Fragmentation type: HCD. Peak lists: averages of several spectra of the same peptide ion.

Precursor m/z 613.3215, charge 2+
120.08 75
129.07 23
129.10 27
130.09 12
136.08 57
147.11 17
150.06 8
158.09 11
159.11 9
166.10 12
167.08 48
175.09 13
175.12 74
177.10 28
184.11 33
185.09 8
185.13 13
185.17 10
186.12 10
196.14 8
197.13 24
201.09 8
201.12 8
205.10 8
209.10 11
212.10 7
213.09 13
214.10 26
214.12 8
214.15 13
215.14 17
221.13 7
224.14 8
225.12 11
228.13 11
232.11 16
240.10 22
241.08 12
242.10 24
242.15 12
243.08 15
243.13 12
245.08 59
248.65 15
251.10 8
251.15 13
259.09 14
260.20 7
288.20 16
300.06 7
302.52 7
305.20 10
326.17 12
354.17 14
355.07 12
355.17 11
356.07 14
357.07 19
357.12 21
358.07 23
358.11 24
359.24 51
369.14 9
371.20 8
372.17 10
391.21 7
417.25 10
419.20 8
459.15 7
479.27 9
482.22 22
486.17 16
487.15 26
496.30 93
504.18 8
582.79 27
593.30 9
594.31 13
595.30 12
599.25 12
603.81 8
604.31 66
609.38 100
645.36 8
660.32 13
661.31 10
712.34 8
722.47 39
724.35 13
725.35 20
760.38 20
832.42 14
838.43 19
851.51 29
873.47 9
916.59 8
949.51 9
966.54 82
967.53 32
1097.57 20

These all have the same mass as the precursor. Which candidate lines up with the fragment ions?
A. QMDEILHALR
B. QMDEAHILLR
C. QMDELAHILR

Option: A; peptide: QMDEILHALR. b and y ions that find a matching peak: 11 for A, 7 for B and 9 for C.

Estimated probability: 0.99
Labelled peaks: 158.09 = y1-NH3+, 175.12 = y1+, 232.11 = a2+, 242.10 = b2-H2O+, 243.08 = b2-NH3+, 288.20 = y2+, 305.20 = y5++, 357.12 = b3-H2O+, 358.11 = b3-NH3+, 359.24 = y3+, 417.25 = y7-H2O++, 479.27 = y4-NH3+, 486.17 = b4-H2O+, 487.15 = b4-NH3+, 496.30 = y4+, 504.18 = b4+, 599.25 = b5-H2O+, 604.31 = prec-H2O++, 609.38 = y5+, 712.34 = b6-H2O+, 722.47 = y6+, 851.51 = y7+, 949.51 = y8-NH3+, 966.54 = y8+, 1097.57 = y9+